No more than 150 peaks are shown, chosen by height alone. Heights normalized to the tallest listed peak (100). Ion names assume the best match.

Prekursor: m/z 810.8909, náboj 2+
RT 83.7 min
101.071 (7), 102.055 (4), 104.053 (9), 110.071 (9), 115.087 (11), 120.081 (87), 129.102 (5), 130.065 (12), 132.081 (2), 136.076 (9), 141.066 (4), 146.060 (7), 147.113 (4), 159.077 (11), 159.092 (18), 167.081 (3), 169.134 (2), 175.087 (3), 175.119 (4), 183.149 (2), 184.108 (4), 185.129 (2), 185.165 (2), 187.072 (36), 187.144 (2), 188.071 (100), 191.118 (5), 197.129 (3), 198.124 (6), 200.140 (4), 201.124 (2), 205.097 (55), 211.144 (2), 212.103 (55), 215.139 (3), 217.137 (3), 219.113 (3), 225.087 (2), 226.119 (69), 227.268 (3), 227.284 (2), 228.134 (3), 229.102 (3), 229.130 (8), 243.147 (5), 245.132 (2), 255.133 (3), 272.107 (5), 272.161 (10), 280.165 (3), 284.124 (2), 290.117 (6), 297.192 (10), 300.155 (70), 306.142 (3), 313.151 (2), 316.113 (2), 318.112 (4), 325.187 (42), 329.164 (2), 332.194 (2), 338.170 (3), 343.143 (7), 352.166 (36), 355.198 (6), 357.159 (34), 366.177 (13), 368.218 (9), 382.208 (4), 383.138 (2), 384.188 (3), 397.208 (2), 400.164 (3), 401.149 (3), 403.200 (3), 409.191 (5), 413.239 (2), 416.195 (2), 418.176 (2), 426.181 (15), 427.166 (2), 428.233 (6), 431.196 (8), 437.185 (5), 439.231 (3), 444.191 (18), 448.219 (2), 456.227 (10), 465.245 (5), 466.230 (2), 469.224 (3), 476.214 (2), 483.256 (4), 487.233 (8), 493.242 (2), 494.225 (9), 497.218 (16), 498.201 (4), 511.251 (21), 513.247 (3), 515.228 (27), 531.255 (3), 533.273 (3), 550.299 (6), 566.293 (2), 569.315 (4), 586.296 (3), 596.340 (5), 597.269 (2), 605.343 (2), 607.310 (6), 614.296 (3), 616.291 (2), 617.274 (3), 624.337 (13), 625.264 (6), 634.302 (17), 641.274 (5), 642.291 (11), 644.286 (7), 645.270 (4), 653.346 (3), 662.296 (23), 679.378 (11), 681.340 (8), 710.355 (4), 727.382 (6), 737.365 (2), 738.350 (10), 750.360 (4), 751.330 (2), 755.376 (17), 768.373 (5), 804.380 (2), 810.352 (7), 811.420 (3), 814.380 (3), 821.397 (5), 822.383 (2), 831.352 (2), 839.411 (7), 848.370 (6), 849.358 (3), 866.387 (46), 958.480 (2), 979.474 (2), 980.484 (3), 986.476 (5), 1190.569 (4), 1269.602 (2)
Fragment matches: 205.097 y1, 352.166 y2, 641.274 y5, 866.387 y7, 979.474 y8, 1190.569 y10, 187.072 b2, 300.155 b3, 431.196 b4, 642.291 b6, 755.376 b7, 980.484 b9, 1269.602 b12, 751.330 y6-H2O, 848.370 y7-H2O, 849.358 y7-NH3, 625.264 b6-NH3, 737.365 b7-H2O, 738.350 b7-NH3, 159.077 a2, 272.161 a3, 403.200 a4, 614.296 a6, 727.382 a7, 272.107 internal MSA-H2O, 290.117 internal MSA, 325.187 internal PNI, 343.143 internal MPN, 357.159 internal PQM, 418.176 internal QMSA, 437.185 internal MSAF, 444.191 internal PQMS, 456.227 internal IMPN, 515.228 internal PQMSA, 550.299 internal PNIPQ, 662.296 internal PQMSAF, 681.340 internal PNIPQM, 101.071 Imm-Q, 102.055 Imm-E, 104.053 Imm-M, 120.081 Imm-F, 159.092 Imm-W
Proposed peptide: GEIMPNIPQMSAFW (probable, 90%)
Elemental formula: C74H109N17O20S2; Mass error: +12.1 ppm; Explained intensity: 49%; Bonds covered: 8 of 13; Measured neutral mass: 1619.767 Da; Termini: one end was not made by the enzyme; Residues the ladder does not order: G1-E2, P5-N6, P8-Q9, M10-A12

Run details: Protease for the digest: trypsin. The spectra were recorded with HCD fragmentation.